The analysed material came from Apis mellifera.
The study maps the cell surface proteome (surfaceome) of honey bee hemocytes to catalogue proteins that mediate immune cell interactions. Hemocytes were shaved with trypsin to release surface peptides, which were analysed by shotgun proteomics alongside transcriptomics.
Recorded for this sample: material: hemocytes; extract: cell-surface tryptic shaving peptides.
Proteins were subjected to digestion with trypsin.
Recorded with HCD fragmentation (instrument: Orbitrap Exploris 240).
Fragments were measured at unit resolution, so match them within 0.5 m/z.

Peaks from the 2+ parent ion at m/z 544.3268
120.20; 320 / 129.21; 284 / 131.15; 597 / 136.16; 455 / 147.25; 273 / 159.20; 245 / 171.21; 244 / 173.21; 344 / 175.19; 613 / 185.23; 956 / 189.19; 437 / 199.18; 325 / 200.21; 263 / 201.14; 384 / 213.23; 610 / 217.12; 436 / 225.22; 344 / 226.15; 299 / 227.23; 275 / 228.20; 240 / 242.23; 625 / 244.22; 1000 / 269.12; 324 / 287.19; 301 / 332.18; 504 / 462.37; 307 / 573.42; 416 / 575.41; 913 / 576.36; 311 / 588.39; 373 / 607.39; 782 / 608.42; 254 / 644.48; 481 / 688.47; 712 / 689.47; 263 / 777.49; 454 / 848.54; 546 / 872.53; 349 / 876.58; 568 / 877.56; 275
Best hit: ATNLIISSLR (0.99)
Chemical formula: C47H86N14O15; Calculated monoisotopic mass: 1086.6397 Da; Explained intensity: 23%; From protein: Carnitine O-palmitoyltransferase 2, mitochondrial (LOC411473, A0A7M7R5J0); Protein positions: 159-168; Species: Apis mellifera; Precursor neutral mass: 1086.639 Da
Fragment annotation: 173.21 [b2]; 175.19 [y1]; 269.12 [b3-H2O]; 287.19 [b3]; 462.37 [y4]; 575.41 [y5]; 576.36 [y5 iso1]; 688.47 [y6]; 689.47 [y6 iso1]